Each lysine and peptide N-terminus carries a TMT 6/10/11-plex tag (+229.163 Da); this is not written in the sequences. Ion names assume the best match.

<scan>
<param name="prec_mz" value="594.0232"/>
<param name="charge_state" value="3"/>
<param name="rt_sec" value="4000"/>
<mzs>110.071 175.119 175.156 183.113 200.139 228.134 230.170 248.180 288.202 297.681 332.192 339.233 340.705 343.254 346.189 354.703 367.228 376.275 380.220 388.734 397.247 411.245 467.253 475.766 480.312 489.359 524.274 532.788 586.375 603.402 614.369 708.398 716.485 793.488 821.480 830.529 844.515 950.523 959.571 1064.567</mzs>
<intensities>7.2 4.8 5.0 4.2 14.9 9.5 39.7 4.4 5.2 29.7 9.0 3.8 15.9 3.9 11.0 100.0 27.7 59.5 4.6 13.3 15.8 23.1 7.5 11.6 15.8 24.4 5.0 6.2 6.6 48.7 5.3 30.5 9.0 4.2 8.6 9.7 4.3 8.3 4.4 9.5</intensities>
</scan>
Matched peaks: y1 = 376.275, y2 = 489.359, y3 = 603.402, y4 = 716.485, y5 = 830.529, y6 = 959.571, b1 = 367.228, b2 = 480.312, b3(2+) = 297.681, b4 = 708.398, b4(2+) = 354.703, b5 = 821.480, b5(2+) = 411.245, b6 = 950.523, b6(2+) = 475.766, b7 = 1064.567, b7(2+) = 532.788, y3-17 = 586.375, b4-17(2+) = 346.189, b6-17(2+) = 467.253, b7-17(2+) = 524.274, a1 = 339.233, a5 = 793.488, int(IN-28) = 200.139, int(IN) = 228.134, Imm-H = 110.071, cleaved tag = 230.170
Hits:
- HINNLENINIK | 0.99
Modifications: only the fixed ones
Molecular formula: C73[13C]8H136N20[15N]2O22
Matched intensity: 85%
Taxon: Plasmodium falciparum
Measured neutral mass: 1779.048 Da
Residues whose order the peaks leave open: none

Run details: Organism of origin: Plasmodium falciparum. The study characterises the rhoptry protein ARO and its interacting protein AIP in Plasmodium falciparum and their role in red blood cell invasion. Proximity biotinylation (DiQ-BioID) was used: parasites expressing PfAIP-2xFKBP-GFP and a mCherry-FRB-BirA* ligase were split into rapalog-treated and untreated cultures, biotinylated proteins were enriched and compared by TMT labelling. Sample conditions: material: schizont-infected erythrocytes; genotype: PfAIP-2xFKBP-GFP with mCherry-FRB-BirA* ligase; extract: streptavidin enrichment of biotinylated proteins; method: TMT labelling, nanoLC-MS/MS Q Exactive Plus, positive DDA; mixed samples: rapalog-treated and untreated. Digestion enzyme: trypsin.